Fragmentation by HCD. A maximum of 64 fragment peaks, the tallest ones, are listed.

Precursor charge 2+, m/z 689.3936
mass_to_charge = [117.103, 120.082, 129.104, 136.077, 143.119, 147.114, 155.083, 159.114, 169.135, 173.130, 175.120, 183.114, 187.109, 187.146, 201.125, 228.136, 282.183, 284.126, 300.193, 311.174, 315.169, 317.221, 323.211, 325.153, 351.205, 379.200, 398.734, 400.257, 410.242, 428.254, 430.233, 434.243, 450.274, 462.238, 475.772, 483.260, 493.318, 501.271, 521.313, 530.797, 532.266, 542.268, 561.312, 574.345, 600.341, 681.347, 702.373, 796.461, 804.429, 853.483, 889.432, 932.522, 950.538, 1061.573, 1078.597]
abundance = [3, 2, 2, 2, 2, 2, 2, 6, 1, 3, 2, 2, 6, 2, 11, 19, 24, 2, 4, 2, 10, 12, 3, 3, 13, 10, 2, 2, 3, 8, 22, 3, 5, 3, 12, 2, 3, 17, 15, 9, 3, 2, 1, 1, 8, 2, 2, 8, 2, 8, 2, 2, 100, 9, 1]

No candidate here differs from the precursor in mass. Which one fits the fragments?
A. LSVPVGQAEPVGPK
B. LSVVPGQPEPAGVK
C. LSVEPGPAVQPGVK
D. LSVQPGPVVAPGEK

Answer D: LSVQPGPVVAPGEK. Count the b and y ions that match: 5 for A, 5 for B, 5 for C and 13 for D.

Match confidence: almost certain
Fragment matches:
y1 147.11
y4 430.23
y5 501.27
y6 600.34
y8 796.46
y8++ 398.73
y9 853.48
y10 950.54
y10++ 475.77
y11 1078.60
b2 201.13
b3 300.19
b4 428.25
y1-H2O 129.10
y3-H2O 315.17
y5-H2O 483.26
y10-H2O 932.52
y11-NH3 1061.57
y11-H2O++ 530.80
b2-H2O 183.11
b3-H2O 282.18
b4-H2O 410.24
a2 173.13
a4 400.26
internal-PG 155.08
internal-SV-CO 159.11
internal-SV 187.11
internal-VQ 228.14
internal-PGE 284.13
internal-PGPV 351.21
internal-PGPVV 450.27
internal-PGPVVA 521.31